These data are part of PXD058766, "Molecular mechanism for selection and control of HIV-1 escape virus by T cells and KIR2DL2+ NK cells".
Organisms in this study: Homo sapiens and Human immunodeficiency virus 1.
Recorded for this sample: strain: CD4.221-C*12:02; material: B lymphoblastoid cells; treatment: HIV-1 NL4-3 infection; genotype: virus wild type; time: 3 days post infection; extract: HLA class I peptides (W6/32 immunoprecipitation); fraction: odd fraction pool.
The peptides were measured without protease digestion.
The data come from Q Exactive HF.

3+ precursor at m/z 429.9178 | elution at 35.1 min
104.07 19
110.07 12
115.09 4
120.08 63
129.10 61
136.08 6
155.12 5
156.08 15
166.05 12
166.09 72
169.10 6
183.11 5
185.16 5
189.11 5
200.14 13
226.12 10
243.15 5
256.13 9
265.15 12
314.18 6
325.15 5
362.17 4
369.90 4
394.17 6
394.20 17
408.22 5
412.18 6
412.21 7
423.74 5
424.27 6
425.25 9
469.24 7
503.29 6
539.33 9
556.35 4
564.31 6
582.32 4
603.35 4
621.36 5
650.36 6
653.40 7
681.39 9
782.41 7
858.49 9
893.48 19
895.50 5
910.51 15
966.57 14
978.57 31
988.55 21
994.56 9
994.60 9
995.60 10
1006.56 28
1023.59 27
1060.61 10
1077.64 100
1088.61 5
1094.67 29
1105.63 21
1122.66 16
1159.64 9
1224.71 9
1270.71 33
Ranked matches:
  KAKNPQDKIVF (0.99)
Molecular formula: C59H98N16O16
Monoisotopic mass: 1286.7347 Da
Error: -2.4 ppm
Cleavages seen: 9 of 10
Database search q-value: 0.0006
Protein match: GON-4-like protein (GON4L, Q3T8J9)
Neutral mass: 1286.732 Da
Stretches of unproven order: K3-N4
Interpreted peaks: immonium F at 120.08, y1 at 166.09, b2-NH3 at 183.11, b2 at 200.14, y2 at 265.15, int. AKN at 314.18, y7²⁺ at 423.74, b4-H2O at 424.27, b4-NH3 at 425.25, int. PQDK at 469.24, b9-H2O²⁺ at 503.29, b5 at 539.33, int. PQDKI at 582.32, y5-H2O at 603.35, y5 at 621.36, b6-NH3 at 650.36, int. PQDKIV at 681.39, b7 at 782.41, b8-NH3 at 893.48, b8 at 910.51, a9 at 995.60, b9-NH3 at 1006.56, b9 at 1023.59, y9 at 1088.61, a10 at 1094.67, b10-NH3 at 1105.63, b10 at 1122.66, y10 at 1159.64